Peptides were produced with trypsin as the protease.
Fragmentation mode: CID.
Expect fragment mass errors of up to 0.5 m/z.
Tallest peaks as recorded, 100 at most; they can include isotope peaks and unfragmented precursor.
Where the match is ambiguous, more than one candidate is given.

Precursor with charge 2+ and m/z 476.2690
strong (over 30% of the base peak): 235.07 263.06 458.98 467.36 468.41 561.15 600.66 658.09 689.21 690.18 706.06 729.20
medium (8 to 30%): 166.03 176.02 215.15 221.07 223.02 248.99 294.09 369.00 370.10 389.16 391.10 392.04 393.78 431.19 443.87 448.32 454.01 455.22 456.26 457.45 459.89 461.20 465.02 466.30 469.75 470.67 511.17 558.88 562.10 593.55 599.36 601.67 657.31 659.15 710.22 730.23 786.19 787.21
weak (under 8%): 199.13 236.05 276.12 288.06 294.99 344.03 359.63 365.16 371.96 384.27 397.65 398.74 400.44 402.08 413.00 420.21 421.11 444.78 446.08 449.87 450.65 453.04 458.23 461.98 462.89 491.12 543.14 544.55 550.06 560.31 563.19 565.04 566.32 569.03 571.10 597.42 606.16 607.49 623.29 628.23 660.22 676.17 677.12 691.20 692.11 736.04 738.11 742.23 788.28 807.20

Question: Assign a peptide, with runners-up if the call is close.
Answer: YVKPAVAGF - almost certain

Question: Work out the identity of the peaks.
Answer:
- 166.03: y1
- 223.02: y2
- 294.09: y3
- 561.15: y6
- 689.21: y7
- 263.06: b2
- 391.10: b3
- 658.09: b6
- 729.20: b7
- 786.19: b8
- 235.07: a2
- 467.36: p-18^2
- 562.10: y6 13C
- 659.15: b6 13C
- 690.18: y7 13C
- 730.23: b7 13C
- 787.21: b8 13C

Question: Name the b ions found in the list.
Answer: b2, b3, b6, b7 and b8.